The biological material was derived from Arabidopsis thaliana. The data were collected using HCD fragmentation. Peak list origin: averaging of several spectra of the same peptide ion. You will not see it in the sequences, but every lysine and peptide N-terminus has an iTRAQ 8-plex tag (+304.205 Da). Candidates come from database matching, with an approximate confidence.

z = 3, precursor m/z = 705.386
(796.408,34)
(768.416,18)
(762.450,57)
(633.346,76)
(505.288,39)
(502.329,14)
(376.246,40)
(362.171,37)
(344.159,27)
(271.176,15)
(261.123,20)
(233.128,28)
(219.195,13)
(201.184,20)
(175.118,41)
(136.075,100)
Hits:
- AEQYLADSGIPYTIIR [90%]
Theoretical neutral mass: 2113.1362 Da | Backbone bonds with an ion: 7 of 15 | Protein: Uncharacterized protein At2g37660, chloroplastic (At2g37660, O80934) | Residues: 230-245 | Taxon: Arabidopsis thaliana | Stretches of unproven order: L5-I10, P11-Y12, T13-I15
Fragment annotation: [(175.118, "y1 +R"), (502.329, "y4 +TII"), (762.450, "y6 +PY"), (376.246, "b1 +A"), (505.288, "b2 +E"), (633.346, "b3 +Q"), (796.408, "b4 +Y"), (271.176, "y2-NH3"), (768.416, "a4"), (233.128, "int PY-CO"), (261.123, "int PY"), (344.159, "int PYT-H2O"), (362.171, "int PYT"), (136.075, "immonium Y")]